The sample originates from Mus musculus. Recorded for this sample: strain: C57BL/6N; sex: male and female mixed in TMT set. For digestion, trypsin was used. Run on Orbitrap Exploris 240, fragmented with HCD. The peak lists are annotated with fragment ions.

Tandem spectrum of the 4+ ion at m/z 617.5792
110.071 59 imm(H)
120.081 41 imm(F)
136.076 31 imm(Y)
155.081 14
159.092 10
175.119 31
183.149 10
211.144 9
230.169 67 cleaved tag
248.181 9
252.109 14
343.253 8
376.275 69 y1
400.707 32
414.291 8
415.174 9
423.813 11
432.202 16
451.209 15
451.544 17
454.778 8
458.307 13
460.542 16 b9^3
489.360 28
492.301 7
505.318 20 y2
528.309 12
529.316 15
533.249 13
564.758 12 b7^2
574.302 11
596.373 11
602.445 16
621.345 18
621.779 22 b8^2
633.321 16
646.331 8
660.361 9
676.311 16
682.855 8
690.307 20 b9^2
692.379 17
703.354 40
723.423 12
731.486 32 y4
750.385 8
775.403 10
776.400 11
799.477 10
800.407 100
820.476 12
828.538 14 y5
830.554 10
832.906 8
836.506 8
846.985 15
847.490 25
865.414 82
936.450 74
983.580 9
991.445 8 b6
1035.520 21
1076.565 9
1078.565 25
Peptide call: [TMT6plex]-THAC[Carbamidomethyl]YEHNHIFPLLEK[TMT6plex]
Confidence: 0.99
Lower-ranked matches: nothing close
Modified residues: a TMT 6/10/11-plex tag on the N-terminus, carbamidomethylation on C4 and a TMT 6/10/11-plex tag on K16 | Elemental formula: C107[13C]8H173N27[15N]2O29S | Mass error: -0.3 ppm | Intensity explained: 31% | Backbone bonds with an ion: 8 of 15 | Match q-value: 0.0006 | Measured neutral mass: 2466.288 Da | Order not shown by the fragments: T1-E6, I10-F11